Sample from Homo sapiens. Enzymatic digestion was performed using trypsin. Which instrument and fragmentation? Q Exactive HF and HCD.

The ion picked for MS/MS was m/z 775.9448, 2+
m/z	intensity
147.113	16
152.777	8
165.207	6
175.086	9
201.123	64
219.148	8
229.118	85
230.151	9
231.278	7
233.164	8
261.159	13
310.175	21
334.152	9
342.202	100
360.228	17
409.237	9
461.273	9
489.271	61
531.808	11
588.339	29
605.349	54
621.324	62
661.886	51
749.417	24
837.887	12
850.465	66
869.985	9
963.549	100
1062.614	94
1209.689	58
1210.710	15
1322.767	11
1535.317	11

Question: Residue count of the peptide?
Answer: The peptide has 13 residues.

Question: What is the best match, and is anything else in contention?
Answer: N[+0.9840]ILFVITKPDVYK, probability 98%

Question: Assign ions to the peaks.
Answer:
mz,ion
147.113,y(1)
201.123,a(2)
229.118,b(2)
230.151,int(TK)
233.164,int(LF-CO)
261.159,int(LF)
310.175,y(2)
342.202,b(3)
360.228,int(LFV)
461.273,a(4)
489.271,b(4)
531.808,y(9)++
588.339,b(5)
605.349,y(10)++
621.324,y(5)
661.886,y(11)++
749.417,y(6)
850.465,y(7)
963.549,y(8)
1062.614,y(9)
1209.689,y(10)
1322.767,y(11)

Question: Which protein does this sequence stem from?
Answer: Nascent polypeptide-associated complex subunit alpha (NACA, Q13765), residues 101 to 113 (shared; other genes: 1).

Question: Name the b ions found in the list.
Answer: b2, b3, b4 and b5.